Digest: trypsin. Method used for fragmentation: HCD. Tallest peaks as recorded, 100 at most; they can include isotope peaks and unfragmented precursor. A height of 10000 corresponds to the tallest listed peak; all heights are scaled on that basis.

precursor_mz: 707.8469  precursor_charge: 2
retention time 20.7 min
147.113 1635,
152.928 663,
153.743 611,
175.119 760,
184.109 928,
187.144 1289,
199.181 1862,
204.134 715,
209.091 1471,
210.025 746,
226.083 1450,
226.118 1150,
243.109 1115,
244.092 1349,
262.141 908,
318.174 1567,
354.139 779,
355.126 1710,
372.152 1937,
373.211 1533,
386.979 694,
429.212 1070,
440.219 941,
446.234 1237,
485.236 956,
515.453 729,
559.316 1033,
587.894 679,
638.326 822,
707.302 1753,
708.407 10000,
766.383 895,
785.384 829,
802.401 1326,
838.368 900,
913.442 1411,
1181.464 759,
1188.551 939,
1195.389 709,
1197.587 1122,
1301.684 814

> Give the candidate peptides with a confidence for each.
{"QNEIQNEIQNGK": "very strong, 99%"}

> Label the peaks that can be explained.
ion	m/z
y1	147.113
y2	204.134
b2-NH3	226.083
b2	243.109
internal NE	244.092
y3	318.174
b3-H2O	354.139
b3-NH3	355.126
b3	372.152
y4-NH3	429.212
y4	446.234
b4	485.236
y5	559.316
y7-NH3	785.384
y7	802.401
b7-H2O	838.368
y8-NH3	913.442

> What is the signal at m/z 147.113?
m/z: 147.113 | Ion: y1 | Description: the last residue (K), charge 1+

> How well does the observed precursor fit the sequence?
That is an error of -3.9 ppm, since the calculated m/z is 707.8497.

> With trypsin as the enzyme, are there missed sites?
Count: 0.

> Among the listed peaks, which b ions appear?
b2, b3 and b4.